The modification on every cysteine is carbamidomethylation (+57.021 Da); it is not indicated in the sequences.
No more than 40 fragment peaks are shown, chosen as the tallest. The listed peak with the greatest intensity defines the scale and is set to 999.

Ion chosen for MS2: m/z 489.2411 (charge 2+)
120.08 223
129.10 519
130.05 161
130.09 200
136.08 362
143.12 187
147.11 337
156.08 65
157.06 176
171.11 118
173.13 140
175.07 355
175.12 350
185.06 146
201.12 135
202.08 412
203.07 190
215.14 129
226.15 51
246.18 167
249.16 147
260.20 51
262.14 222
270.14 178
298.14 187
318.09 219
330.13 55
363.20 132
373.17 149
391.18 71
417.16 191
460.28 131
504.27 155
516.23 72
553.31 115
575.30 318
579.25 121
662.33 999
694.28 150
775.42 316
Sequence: SN[Deamidated]LSALEDK (confidence 0.30)
Marked peaks:
- y1+, 147.11
- y2+, 262.14
- y3+, 391.18
- y5+, 575.30
- y6+, 662.33
- y7+, 775.42
- b2+, 203.07
- y1-H2O+, 129.10
- y1-NH3+, 130.09
- y3-H2O+, 373.17
- b2-H2O+, 185.06
- b3-H2O+, 298.14
- a2+, 175.07
- int(LS-CO), 173.13
- int(LS), 201.12

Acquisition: Organism: Homo sapiens. Digested with trypsin. Peptides were fragmented with HCD.